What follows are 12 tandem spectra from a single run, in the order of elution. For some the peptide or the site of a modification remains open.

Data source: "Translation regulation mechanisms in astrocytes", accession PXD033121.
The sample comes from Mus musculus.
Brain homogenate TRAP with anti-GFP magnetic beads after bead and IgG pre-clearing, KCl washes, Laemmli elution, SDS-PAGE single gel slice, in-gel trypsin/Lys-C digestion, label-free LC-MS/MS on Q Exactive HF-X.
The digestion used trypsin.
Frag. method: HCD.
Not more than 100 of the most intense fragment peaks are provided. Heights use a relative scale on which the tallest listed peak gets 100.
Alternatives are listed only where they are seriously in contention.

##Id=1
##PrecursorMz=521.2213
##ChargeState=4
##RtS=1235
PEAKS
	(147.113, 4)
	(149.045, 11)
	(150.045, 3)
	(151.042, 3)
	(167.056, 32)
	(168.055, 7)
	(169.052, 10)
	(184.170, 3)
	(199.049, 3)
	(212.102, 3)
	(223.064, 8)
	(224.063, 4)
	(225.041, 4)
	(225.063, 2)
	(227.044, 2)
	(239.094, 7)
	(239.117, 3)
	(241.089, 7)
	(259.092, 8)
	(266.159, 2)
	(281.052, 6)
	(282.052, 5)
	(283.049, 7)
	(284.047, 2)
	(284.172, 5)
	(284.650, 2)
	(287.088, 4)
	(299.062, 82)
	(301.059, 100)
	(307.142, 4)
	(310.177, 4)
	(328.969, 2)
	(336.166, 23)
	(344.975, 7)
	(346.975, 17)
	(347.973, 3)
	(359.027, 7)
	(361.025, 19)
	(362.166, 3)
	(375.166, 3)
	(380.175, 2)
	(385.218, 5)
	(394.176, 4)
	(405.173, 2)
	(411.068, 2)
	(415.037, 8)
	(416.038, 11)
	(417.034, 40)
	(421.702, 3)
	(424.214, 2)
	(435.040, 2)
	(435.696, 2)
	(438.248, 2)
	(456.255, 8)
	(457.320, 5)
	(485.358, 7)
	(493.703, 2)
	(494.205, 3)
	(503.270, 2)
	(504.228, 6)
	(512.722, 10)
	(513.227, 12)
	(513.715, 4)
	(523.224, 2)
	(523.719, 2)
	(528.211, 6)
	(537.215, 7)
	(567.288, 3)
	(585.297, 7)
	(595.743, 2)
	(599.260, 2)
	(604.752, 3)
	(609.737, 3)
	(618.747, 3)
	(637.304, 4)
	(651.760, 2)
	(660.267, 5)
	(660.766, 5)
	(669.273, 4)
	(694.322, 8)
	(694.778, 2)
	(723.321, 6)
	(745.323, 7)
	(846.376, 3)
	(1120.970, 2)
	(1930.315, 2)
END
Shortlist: {"(ac)-DEYERHNSYTC(cam)EATHK": "very low, 35%"}
Assignments:
mz,ion
147.11,y1
284.17,y2
385.22,y3
456.26,y4
585.30,y5
745.32,y6
846.38,y7
599.26,y14+++
287.09,b2
493.70,b7++
537.22,b8++
618.75,b9++
669.27,b10++
266.16,y2-H2O
438.25,y4-H2O
567.29,y5-H2O
528.21,b8-H2O++
609.74,b9-H2O++
660.27,b10-H2O++
660.77,b10-NH3++
259.09,a2

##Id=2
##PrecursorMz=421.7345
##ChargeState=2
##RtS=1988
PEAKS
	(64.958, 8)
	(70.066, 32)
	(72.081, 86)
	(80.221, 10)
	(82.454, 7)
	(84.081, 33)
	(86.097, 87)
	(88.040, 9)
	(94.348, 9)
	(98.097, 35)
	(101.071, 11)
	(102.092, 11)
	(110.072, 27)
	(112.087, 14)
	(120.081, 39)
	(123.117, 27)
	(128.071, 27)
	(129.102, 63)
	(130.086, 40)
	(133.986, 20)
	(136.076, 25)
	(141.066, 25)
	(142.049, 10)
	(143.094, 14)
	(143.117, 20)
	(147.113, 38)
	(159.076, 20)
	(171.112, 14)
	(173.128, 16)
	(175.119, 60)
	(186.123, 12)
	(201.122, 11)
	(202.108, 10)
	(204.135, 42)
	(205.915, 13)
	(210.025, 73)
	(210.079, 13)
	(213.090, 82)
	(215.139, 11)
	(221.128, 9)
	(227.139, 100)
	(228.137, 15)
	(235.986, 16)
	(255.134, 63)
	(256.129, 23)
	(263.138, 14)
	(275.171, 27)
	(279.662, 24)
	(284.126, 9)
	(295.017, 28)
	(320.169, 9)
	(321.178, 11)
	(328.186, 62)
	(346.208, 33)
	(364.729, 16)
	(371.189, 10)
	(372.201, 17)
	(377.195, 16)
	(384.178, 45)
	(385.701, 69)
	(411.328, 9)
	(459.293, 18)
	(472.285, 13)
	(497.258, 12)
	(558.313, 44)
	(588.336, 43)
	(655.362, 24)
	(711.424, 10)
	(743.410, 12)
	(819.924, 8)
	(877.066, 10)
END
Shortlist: {"(+26)-VEEIAAGK": "fairly high, 90%"}
PTMs: an acetaldehyde adduct on the N-terminus | Calculated monoisotopic mass: 841.4545 Da | Mass error: -0.1 ppm | Intensity explained: 40% | Bonds covered: 6 of 7 | Species: Mus musculus
Assignments:
mz,ion
147.11,y1
204.14,y2
275.17,y3
346.21,y4
459.29,y5
588.34,y6
255.13,b2
384.18,b3
497.26,b4
129.10,y1-H2O
130.09,y1-NH3
186.12,y2-H2O
98.10,a1
227.14,a2
72.08,imm. V
84.08,imm. K-NH3
86.10,imm. L/I

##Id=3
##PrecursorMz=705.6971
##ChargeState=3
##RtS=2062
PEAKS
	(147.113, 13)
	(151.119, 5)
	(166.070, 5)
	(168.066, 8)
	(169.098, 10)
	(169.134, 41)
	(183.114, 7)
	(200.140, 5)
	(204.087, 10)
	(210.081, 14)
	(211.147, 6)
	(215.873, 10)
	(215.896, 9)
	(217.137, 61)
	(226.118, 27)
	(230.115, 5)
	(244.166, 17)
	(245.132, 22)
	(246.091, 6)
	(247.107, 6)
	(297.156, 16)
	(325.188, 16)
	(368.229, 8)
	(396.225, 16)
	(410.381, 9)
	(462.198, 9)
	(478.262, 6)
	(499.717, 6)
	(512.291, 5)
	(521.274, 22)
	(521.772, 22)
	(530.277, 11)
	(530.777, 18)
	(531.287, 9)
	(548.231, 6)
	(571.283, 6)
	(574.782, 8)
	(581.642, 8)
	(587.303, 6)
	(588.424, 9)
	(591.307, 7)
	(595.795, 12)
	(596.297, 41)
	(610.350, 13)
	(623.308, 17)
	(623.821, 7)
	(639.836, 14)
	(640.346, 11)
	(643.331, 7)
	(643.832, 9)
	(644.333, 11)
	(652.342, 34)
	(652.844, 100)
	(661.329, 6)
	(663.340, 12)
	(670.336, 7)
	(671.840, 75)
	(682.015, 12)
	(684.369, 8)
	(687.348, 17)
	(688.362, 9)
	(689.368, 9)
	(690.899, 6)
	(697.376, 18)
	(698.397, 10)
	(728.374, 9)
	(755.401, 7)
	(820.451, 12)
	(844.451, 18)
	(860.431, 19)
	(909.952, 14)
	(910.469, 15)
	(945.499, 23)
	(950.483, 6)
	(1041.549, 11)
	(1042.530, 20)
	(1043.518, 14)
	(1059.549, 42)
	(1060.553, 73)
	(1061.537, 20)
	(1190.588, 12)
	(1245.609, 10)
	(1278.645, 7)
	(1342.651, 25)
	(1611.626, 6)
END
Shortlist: {"APQVYTIPPPKEQM(ox)AK(cm)DK": "very low, 20%", "APQVYTIPPPK(cm)EQM(ox)AKDK": "very low, 15%"}
The site of the modification is ambiguous.
Assignments (top candidate):
mz,ion
147.11,y1
574.78,y9++
1245.61,y10
623.31,y10++
1342.65,y11
671.84,y11++
728.37,y12++
860.43,y14++
909.95,y15++
682.02,y17+++
169.10,b2
297.16,b3
396.23,b4
591.31,y10-CH4SO++
639.84,y11-CH4SO++
755.40,b7-H2O
950.48,b9-NH3
652.84,b12-NH3++
368.23,a4
325.19,int PQV

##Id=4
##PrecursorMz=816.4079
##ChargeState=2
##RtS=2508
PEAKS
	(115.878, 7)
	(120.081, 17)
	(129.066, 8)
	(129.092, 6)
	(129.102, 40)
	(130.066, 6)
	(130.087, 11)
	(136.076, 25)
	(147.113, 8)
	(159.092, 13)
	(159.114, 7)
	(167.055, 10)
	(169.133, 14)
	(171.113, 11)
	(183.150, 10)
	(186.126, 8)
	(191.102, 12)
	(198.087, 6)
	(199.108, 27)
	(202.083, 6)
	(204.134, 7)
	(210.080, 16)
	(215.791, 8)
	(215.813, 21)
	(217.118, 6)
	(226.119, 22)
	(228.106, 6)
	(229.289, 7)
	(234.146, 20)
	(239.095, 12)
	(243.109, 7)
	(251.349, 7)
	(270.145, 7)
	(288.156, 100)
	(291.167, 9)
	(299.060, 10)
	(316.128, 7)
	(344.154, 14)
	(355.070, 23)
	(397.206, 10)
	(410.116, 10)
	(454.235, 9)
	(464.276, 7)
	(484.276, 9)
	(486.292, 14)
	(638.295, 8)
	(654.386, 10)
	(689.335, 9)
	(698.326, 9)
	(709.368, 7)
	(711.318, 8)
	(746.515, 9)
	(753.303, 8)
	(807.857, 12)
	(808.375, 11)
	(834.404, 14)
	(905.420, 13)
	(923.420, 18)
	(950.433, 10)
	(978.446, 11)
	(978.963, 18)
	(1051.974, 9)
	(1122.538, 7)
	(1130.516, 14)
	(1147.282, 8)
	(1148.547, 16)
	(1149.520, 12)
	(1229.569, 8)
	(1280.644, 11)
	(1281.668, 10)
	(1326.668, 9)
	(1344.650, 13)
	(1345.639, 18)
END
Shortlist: unassigned

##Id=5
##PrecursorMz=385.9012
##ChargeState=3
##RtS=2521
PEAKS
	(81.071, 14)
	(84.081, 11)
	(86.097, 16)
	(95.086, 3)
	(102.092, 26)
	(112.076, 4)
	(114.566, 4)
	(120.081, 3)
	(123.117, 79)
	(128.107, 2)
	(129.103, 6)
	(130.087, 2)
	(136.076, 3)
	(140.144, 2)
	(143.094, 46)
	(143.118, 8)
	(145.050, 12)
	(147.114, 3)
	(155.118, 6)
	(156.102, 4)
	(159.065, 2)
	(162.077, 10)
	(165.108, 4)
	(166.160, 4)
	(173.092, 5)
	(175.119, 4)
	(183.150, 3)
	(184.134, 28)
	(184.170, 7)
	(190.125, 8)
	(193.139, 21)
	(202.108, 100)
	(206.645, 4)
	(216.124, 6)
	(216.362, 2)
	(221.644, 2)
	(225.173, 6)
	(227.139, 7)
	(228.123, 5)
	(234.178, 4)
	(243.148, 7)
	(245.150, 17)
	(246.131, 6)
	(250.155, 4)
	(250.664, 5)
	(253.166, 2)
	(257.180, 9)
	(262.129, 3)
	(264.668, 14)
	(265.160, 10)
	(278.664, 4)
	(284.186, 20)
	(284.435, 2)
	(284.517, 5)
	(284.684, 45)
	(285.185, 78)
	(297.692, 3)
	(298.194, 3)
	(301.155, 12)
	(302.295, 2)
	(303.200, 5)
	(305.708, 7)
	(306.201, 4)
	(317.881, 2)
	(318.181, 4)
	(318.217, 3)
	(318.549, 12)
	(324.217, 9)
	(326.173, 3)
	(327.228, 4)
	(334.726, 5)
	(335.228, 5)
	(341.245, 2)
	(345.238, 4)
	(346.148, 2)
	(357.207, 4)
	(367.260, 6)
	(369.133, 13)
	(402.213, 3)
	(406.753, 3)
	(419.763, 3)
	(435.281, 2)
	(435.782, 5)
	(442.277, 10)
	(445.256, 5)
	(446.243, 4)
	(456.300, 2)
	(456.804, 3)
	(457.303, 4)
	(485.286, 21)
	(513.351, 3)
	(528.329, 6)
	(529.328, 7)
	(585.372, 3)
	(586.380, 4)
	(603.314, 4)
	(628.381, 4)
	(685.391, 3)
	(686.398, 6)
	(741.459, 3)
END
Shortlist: no reliable match

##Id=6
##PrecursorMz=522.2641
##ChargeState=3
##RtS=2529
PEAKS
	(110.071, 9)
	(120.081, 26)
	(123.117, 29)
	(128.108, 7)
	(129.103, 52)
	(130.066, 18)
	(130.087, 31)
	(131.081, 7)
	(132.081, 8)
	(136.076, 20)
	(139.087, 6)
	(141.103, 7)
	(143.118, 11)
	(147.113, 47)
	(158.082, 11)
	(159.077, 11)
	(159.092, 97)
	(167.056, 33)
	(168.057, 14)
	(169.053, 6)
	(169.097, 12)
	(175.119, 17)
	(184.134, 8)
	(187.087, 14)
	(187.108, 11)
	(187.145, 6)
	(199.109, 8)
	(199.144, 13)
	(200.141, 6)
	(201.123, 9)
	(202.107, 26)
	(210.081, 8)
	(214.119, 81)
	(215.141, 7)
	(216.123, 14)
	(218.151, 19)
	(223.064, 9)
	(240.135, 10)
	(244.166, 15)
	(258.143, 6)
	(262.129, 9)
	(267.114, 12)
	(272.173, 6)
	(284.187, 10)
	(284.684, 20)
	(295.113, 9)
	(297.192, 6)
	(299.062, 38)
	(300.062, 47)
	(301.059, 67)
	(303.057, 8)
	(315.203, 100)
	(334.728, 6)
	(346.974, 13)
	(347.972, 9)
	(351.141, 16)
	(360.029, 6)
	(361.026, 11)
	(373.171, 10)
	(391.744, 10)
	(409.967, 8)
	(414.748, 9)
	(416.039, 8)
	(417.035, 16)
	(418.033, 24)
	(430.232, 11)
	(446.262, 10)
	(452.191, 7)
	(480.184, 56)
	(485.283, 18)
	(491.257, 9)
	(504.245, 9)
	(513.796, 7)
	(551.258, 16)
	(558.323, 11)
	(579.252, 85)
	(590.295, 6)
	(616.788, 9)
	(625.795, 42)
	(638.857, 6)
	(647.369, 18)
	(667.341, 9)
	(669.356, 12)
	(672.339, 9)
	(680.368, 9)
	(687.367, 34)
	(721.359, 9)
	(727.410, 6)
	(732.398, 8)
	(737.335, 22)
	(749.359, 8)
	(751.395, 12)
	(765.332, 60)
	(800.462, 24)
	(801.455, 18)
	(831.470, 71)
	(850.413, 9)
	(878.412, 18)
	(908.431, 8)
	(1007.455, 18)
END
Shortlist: {"RGDEVWIEKDPAK and a sodium ion in place of a proton (+21.982 Da), position not fixed by the fragments": "fairly high, 90%"}
Species: Mus musculus
Assignments:
mz,ion
147.11,y1
218.15,y2
315.20,y3
430.23,y4
558.32,y5
687.37,y6
800.46,y7
351.14,b3
480.18,b4
579.25,b5
765.33,b6
878.41,b7
1007.46,b8
625.80,b10++
129.10,y1-H2O
130.09,y1-NH3
200.14,y2-H2O
201.12,y2-NH3
297.19,y3-H2O
669.36,y6-H2O
616.79,b10-H2O++
452.19,a4
551.26,a5
737.34,a6
373.17,int EKD
159.09,imm. W

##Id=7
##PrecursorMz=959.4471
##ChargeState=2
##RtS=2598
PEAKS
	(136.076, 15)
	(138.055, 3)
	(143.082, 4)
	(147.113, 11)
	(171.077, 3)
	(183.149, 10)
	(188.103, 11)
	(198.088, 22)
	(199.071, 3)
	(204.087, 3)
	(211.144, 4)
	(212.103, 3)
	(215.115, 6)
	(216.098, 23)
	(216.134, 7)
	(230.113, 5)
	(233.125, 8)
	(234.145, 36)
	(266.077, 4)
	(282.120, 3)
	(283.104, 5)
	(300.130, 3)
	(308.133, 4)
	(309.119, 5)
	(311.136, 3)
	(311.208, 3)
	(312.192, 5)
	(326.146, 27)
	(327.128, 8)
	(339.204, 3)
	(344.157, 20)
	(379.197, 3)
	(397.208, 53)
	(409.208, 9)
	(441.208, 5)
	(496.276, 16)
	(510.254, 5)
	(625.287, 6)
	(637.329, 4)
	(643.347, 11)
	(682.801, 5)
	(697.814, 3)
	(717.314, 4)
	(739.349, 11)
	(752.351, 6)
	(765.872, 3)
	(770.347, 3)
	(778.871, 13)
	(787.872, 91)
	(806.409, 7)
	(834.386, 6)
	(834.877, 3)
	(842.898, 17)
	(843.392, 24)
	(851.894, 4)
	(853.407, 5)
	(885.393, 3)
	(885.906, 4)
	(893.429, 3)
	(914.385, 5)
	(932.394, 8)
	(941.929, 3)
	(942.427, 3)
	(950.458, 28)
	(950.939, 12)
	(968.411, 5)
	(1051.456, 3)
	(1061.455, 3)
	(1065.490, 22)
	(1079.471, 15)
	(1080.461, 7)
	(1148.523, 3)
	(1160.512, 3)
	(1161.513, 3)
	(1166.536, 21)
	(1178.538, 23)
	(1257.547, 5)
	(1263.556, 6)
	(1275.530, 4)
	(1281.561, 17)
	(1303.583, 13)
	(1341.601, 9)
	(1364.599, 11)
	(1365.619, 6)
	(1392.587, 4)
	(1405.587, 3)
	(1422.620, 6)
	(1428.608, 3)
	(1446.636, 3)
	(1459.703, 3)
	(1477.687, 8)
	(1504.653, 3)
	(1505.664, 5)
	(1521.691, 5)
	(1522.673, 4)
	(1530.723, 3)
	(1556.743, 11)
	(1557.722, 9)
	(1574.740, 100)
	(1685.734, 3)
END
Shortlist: {"NTQPIMDTDGSYVVYSK": "medium, 75%"}
Assignments:
mz,ion
147.11,y1
234.15,y2
397.21,y3
496.28,y4
1364.60,y12
682.80,y12++
1477.69,y13
739.35,y13++
1574.74,y14
787.87,y14++
851.89,y15++
216.10,b2
344.16,b3
441.21,b4
1422.62,b13
1521.69,b14
216.13,y2-H2O
379.20,y3-H2O
1556.74,y14-H2O
1557.72,y14-NH3
778.87,y14-H2O++
842.90,y15-H2O++
843.39,y15-NH3++
893.43,y16-H2O++
198.09,b2-H2O
199.07,b2-NH3
326.15,b3-H2O
327.13,b3-NH3
1405.59,b13-NH3
1504.65,b14-NH3
188.10,a2
950.94,p-NH3++
183.15,int PI-CO
211.14,int PI
212.10,int TQ-H2O
230.11,int TQ
339.20,int QPI
136.08,imm. Y

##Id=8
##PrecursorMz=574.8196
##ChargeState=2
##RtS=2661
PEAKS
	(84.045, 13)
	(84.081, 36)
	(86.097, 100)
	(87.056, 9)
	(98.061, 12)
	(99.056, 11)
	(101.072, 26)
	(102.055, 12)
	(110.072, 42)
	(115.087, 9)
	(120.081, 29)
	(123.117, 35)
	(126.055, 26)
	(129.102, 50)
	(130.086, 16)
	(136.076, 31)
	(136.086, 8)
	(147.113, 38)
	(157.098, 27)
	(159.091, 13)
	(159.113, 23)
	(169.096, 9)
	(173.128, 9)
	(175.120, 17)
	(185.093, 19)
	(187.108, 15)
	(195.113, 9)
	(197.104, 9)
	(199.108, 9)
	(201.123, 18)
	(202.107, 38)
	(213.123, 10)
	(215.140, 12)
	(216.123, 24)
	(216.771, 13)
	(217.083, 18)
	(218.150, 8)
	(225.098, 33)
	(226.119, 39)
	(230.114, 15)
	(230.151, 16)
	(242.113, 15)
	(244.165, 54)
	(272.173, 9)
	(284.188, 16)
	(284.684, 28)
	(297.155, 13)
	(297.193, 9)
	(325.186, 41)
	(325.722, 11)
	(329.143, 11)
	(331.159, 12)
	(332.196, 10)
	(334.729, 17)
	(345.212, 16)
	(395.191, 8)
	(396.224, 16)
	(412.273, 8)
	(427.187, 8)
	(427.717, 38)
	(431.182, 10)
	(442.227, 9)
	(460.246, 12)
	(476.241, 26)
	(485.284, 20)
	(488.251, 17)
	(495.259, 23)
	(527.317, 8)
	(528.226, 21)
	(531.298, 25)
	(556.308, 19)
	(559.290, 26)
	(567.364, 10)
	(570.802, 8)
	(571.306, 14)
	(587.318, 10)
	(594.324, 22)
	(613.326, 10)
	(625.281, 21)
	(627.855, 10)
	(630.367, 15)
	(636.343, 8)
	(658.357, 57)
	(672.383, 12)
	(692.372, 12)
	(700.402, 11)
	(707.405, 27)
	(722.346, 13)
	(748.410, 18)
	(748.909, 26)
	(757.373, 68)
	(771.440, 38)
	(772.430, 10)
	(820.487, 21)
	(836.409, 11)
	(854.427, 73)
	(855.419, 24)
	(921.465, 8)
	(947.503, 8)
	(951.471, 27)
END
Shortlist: {"SP(ox)QLLVYNAK": "very low, 25%"}
Assignments:
mz,ion
147.11,y1
218.15,y2
332.20,y3
495.26,y4
594.32,y5
707.41,y6
820.49,y7
531.30,y9++
329.14,b3
442.23,b4
129.10,y1-H2O
130.09,y1-NH3
201.12,y2-NH3
84.05,imm. Q-NH3
84.08,imm. K-NH3
86.10,imm. L/I
87.06,imm. N
101.07,imm. Q
136.08,imm. Y

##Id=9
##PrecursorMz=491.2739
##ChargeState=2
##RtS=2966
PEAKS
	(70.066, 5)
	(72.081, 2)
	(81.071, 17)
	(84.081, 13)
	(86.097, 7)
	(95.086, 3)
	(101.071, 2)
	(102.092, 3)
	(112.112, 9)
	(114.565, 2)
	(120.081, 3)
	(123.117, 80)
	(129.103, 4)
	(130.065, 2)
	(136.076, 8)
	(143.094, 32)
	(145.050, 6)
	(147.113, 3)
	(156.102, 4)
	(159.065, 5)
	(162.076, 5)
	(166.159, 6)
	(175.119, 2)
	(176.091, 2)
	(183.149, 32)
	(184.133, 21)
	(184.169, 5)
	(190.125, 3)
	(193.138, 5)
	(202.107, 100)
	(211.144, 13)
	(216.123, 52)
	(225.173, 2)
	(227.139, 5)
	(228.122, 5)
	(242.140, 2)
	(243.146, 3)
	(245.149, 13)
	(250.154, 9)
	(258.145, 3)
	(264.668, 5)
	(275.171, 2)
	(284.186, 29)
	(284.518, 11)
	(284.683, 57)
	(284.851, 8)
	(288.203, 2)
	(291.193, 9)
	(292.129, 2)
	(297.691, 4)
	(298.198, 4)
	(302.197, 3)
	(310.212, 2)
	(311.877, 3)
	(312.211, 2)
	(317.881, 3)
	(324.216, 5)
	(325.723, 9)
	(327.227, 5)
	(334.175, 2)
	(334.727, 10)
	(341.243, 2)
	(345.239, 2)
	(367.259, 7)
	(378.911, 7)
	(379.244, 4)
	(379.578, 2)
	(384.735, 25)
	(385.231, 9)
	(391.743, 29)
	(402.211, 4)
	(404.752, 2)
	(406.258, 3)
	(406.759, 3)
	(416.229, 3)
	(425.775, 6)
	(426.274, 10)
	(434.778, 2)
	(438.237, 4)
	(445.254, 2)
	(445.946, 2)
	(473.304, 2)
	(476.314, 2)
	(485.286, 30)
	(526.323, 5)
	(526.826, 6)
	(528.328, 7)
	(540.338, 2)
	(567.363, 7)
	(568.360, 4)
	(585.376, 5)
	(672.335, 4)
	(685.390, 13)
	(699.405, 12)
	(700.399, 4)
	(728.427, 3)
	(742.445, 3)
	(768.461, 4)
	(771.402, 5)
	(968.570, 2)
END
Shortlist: {"(+26)-ALVAYYQK": "low, 40%"}
Assignments:
mz,ion
147.11,y1
275.17,y2
438.24,y3
672.34,y5
771.40,y6
211.14,b2
310.21,b3
129.10,y1-H2O
258.15,y2-NH3
70.07,a1
183.15,a2
72.08,imm. V
84.08,imm. K-NH3
86.10,imm. L/I
101.07,imm. Q
136.08,imm. Y

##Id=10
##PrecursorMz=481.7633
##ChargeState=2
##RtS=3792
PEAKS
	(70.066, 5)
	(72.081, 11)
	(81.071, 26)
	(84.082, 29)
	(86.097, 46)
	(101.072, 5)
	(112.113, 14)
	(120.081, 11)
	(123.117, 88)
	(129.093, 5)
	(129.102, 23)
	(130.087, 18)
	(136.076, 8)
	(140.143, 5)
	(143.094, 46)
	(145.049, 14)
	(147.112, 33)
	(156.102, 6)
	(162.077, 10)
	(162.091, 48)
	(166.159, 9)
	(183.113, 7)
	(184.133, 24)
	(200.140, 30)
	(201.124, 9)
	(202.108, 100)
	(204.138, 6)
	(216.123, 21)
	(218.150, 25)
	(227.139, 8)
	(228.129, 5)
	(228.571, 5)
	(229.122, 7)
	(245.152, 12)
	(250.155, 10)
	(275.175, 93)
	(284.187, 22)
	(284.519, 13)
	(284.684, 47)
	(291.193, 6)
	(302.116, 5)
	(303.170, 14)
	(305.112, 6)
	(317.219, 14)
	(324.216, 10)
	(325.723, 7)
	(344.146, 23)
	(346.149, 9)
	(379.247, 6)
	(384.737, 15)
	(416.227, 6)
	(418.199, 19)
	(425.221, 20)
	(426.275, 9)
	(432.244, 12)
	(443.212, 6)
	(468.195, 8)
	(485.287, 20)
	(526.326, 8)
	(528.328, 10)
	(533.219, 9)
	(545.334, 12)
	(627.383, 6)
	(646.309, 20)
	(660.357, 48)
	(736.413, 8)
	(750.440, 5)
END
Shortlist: {"(+26)-LYDIDVAK": "fairly high, 85%"}
PTMs: an acetaldehyde adduct on the N-terminus | Calculated monoisotopic mass: 961.5120 Da | Mass error: -0.0 ppm | Intensity explained: 41% | Bonds covered: 6 of 7 | Species: Mus musculus
Assignments:
mz,ion
147.11,y1
218.15,y2
317.22,y3
432.24,y4
545.33,y5
660.36,y6
303.17,b2
418.20,b3
646.31,b5
129.10,y1-H2O
130.09,y1-NH3
200.14,y2-H2O
201.12,y2-NH3
112.11,a1
275.18,a2
344.15,int DID
443.21,int DIDV
72.08,imm. V
84.08,imm. K-NH3
86.10,imm. L/I
136.08,imm. Y

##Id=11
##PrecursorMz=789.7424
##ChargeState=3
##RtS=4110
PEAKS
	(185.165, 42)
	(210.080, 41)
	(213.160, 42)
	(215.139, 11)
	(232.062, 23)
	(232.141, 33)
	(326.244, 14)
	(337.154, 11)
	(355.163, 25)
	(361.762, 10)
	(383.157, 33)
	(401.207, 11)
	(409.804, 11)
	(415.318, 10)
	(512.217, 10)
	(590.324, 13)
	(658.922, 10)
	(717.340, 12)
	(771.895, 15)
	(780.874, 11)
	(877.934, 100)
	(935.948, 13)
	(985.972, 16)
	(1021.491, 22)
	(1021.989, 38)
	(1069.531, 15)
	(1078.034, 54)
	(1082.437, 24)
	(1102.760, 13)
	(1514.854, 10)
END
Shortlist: {"IVLATDPDADRLAVAELQEN(deam)GR": "fairly high, 85%"}
PTMs: deamidation on N20 | Calculated monoisotopic mass: 2366.2078 Da | Mass error: -1.0 ppm | Intensity explained: 57% | Bonds covered: 6 of 21 | Species: Mus musculus
Assignments:
mz,ion
232.14,y2
771.90,y14++
877.93,y16++
985.97,y18++
1021.49,y19++
1078.03,y20++
213.16,b2
326.24,b3
1069.53,y10-H2O
185.17,a2
1021.99,y19++ M+1

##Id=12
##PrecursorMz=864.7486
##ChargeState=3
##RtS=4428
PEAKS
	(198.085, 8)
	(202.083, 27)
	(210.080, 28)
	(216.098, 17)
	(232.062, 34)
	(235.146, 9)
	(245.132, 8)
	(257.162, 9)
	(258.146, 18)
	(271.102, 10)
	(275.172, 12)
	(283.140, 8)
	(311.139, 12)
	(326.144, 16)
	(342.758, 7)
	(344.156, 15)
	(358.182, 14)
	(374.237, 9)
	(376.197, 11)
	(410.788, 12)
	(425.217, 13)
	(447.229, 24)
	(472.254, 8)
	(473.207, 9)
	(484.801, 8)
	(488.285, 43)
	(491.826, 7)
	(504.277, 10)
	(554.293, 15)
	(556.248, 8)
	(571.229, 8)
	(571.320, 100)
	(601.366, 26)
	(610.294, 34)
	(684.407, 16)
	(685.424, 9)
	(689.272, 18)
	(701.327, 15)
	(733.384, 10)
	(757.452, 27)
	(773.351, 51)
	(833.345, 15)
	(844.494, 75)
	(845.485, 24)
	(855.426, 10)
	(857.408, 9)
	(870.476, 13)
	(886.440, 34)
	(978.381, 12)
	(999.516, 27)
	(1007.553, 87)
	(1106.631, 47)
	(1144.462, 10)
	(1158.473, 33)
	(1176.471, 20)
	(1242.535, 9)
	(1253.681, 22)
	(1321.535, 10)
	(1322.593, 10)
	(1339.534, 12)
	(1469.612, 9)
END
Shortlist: {"NTQPIM(ox)DTDGSYFVYSK(fo)LNVQK": "fairly high, 90%"}
PTMs: oxidation on M6 and formylation on K17 | Calculated monoisotopic mass: 2591.2214 Da | Mass error: +1.0 ppm | Intensity explained: 48% | Bonds covered: 14 of 21
Assignments:
mz,ion
275.17,y2
374.24,y3
488.29,y4
601.37,y5
757.45,y6
844.49,y7
1007.55,y8
504.28,y8++
1106.63,y9
1253.68,y10
216.10,b2
344.16,b3
554.29,b5
701.33,b6
1176.47,b11
1339.53,b12
257.16,y2-H2O
258.15,y2-NH3
198.09,b2-H2O
326.14,b3-H2O
1158.47,b11-H2O
1321.54,b12-H2O
1469.61,b13-NH3
311.14,int YF
358.18,int PIM(ox)
473.21,int PIM(ox)D